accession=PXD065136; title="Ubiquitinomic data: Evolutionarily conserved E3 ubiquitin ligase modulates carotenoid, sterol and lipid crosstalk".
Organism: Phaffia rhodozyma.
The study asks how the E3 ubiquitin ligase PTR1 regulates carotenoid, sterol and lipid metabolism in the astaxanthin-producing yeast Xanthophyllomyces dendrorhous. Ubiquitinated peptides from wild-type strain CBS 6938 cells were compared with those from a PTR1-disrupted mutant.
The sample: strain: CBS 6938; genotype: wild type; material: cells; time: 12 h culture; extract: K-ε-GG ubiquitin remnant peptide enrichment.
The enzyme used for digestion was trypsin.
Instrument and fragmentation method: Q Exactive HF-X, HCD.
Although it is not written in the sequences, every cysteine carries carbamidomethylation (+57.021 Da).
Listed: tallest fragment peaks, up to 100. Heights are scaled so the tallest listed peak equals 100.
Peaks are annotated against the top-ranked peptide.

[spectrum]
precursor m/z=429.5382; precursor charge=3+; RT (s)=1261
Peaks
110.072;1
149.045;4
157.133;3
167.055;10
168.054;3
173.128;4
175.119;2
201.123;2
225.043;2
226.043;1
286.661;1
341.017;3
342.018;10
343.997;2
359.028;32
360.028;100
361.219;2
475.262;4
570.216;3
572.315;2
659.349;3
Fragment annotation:
- y1, 175.119
- y3, 361.219
- y4, 475.262
- b5, 570.216
- H immonium, 110.072
Candidates:
#1 TSHEDIENSVR: 0.90
Mods: none
Precursor error: +2.3 ppm
Explained intensity: 6%
Protein: M protein repeat protein (A0A0F7SW18)
Observed mass: 1285.593 Da
Residues the ladder does not order: T1-D5, I6-E7, S9-V10